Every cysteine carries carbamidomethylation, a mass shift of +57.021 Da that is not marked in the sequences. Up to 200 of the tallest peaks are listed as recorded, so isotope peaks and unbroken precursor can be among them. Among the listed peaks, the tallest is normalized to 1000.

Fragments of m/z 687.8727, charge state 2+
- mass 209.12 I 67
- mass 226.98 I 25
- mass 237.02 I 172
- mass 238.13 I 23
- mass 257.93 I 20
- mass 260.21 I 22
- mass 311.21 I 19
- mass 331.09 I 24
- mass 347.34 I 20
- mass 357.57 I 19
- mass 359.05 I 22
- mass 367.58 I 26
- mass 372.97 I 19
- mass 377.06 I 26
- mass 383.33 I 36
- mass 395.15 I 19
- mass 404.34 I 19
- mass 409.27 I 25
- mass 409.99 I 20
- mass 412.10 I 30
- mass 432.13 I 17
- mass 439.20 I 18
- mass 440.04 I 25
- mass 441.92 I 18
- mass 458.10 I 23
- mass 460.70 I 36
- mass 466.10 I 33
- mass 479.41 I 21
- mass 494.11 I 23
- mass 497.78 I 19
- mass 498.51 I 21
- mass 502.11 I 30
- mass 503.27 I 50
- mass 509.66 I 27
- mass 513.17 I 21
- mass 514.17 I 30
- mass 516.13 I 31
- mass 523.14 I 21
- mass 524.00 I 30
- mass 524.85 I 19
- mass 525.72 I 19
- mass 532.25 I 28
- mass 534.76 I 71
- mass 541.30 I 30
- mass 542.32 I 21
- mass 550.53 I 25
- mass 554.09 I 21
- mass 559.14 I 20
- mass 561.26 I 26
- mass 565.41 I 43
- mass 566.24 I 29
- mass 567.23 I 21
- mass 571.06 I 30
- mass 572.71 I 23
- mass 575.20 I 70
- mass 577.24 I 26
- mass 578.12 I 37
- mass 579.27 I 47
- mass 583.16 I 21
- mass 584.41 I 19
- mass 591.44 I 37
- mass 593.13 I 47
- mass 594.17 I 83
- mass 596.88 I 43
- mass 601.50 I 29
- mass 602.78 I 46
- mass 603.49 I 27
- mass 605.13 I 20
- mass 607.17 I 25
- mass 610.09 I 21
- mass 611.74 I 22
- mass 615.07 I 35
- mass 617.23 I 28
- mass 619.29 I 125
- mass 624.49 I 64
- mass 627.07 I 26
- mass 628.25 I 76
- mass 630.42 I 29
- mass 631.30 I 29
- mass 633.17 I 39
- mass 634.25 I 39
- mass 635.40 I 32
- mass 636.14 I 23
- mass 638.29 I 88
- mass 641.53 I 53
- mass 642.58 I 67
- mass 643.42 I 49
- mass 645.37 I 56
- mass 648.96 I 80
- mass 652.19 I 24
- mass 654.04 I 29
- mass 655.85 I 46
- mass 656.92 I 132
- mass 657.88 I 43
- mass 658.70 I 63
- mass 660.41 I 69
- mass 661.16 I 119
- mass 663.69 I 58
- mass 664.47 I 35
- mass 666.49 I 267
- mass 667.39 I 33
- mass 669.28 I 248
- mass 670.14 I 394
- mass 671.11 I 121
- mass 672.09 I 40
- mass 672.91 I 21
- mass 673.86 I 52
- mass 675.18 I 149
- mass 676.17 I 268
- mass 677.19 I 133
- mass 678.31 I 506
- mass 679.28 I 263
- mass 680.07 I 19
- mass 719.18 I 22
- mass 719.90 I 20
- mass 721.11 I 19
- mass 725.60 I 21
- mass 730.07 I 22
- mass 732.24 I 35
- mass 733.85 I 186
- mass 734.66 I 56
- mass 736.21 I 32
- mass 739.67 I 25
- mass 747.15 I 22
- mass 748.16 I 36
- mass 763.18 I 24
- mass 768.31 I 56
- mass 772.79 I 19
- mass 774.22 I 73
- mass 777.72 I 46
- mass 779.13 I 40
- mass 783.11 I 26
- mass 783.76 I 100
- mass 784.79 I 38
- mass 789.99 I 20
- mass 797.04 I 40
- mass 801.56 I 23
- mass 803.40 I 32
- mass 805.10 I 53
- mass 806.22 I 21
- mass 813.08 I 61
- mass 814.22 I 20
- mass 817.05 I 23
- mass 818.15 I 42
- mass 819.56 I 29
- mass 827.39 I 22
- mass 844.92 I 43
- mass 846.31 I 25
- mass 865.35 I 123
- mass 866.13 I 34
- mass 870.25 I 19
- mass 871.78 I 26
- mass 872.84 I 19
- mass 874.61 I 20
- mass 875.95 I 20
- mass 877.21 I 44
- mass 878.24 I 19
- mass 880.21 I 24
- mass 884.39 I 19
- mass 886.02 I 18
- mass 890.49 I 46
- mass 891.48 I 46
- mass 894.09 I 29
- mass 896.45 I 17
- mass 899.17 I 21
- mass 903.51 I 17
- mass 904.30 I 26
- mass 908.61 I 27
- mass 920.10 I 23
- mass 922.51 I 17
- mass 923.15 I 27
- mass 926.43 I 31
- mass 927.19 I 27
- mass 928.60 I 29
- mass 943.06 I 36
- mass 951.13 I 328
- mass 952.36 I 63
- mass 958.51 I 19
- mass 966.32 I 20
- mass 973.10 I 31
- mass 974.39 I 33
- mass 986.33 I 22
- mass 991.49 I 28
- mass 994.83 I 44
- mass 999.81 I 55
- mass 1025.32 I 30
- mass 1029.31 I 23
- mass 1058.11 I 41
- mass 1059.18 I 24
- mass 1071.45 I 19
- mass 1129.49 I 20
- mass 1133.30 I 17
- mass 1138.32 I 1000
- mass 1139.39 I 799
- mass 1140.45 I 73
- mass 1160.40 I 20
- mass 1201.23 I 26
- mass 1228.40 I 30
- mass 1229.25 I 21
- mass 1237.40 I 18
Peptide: HVPDLVANPDAVK (confidence 0.95)
Modified residues: none
Precursor error: +0.4 ppm
Bonds covered: 7 of 12
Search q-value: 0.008
Stretches of unproven order: P3-V6, P9-A11
Ions assigned: 237.02 = b2; 619.29 = y12²⁺; 661.16 = b6; 732.24 = b7; 846.31 = b8; 1129.49 = b11; 1138.32 = y11; 1139.39 = y11 iso1; 1228.40 = b12; 1229.25 = b12 iso1

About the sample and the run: Biological source: Ceratopteris richardii. The sample: run type: fraction series; material: frond extract; extract: native extract, size exclusion chromatography. Cleaved with trypsin. Instrument used: Orbitrap Fusion. The fragment scans are low resolution (about ±0.5 m/z).